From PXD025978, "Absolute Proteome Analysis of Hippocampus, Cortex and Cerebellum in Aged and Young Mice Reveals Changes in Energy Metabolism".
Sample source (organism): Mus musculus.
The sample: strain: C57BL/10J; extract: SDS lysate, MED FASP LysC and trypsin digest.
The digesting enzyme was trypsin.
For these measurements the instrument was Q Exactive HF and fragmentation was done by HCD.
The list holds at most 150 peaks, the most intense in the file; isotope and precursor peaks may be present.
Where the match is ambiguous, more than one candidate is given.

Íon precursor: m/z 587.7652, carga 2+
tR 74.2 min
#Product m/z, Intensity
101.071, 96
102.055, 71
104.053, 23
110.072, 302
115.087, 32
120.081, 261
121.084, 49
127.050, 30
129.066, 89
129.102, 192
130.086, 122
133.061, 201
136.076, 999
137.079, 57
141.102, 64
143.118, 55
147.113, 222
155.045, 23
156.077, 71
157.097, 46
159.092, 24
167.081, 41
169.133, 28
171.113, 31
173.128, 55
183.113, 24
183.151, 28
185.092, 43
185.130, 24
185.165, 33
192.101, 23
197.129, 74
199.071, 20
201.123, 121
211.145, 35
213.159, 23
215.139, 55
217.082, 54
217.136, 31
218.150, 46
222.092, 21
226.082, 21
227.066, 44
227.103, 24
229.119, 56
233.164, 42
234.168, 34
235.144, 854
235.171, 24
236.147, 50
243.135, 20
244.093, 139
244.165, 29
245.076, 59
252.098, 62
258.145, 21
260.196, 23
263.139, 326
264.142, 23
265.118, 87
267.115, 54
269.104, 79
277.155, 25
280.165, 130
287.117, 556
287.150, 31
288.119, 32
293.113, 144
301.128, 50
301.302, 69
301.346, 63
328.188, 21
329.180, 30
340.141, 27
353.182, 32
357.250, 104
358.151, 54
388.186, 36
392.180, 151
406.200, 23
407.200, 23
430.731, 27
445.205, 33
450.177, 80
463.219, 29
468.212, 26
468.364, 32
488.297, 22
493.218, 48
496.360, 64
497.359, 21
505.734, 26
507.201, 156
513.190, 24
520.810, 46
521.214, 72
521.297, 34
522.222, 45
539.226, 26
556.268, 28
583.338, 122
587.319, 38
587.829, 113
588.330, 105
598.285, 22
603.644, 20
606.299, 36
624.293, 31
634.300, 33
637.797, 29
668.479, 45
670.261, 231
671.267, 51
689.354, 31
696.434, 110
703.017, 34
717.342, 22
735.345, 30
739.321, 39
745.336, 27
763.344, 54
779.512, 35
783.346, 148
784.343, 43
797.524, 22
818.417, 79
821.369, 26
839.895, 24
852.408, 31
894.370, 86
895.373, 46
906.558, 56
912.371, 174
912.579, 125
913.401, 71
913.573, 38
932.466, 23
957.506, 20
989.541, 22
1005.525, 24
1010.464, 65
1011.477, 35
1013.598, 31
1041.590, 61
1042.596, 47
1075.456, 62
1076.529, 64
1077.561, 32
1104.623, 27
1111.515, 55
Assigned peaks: 287.12 -> y2 +HM | 450.18 -> y3 +Y | 507.20 -> y4 +G | 670.26 -> y5 +Y | 783.35 -> y6 +I | 1075.46 -> y8 +YE | 263.14 -> b2 +VY | 392.18 -> b3 +E | 269.10 -> y2-H2O | 894.37 -> y7-H2O | 235.14 -> a2 | 215.14 -> internal-EI-CO | 243.14 -> internal-EI | 265.12 -> internal-YE-CO | 277.16 -> internal-IY | 293.11 -> internal-YE | 301.13 -> internal-YH | 358.15 -> internal-GYH | 463.22 -> internal-EIYG | 521.21 -> internal-YGYH | 102.06 -> E immonium | 104.05 -> M immonium | 110.07 -> H immonium | 136.08 -> Y immonium | 137.08 -> Y immonium 13C | 236.15 -> a2 13C | 264.14 -> b2 13C | 288.12 -> y2 13C | 522.22 -> internal-YGYH 13C | 671.27 -> y5 13C | 784.34 -> y6 13C | 895.37 -> y7-H2O 13C
Sequence: VYEIYGYHM
ID confidence: 0.99
Also possible: -
PTMs: none
Theoretical neutral mass: 1173.5165 Da
Precursor mass error: -0.5 ppm
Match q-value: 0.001
Protein match: Glucose 1,6-bisphosphate synthase (Pgm2l1, Q8CAA7)
Position in protein: 477-485
Protein's organism: Mus musculus
Specificity: one end was not made by the enzyme
Residues whose order the peaks leave open: H8-M9